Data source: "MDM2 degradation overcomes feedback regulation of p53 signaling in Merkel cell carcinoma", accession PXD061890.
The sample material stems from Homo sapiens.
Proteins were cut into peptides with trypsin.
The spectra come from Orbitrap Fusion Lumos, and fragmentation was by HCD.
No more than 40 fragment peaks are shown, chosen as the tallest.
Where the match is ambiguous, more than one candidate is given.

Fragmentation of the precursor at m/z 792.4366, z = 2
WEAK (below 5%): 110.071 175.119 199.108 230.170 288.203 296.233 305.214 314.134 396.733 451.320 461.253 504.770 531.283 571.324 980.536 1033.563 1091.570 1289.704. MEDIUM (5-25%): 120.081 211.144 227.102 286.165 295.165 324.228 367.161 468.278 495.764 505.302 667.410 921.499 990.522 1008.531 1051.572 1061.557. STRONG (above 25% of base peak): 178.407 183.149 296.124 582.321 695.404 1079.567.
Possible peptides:
1) [TMTpro]-YNLPESAPLIY (0.99)
Modified residues: a TMTpro tag on the N-terminus
Theoretical neutral mass: 1582.8568 Da
Share of listed intensity explained: 79%
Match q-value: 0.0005
Protein's organism: Homo sapiens
Observed mass: 1582.859 Da
Termini: one end was not made by the enzyme
Annotated peaks:
183.149 internal LP-CO
199.108 internal PE-CO
211.144 internal LP
227.102 internal PE
295.165 y2+
296.124 internal PES-H2O
305.214 whole tag
314.134 internal PES
324.228 internal PLI
468.278 b1+
505.302 y4+
582.321 b2+
667.410 a3+
695.404 b3+
921.499 b5+
980.536 a6+
990.522 b6-H2O+
1008.531 b6+
1051.572 a7+
1061.557 b7-H2O+
1079.567 b7+
1289.704 b9+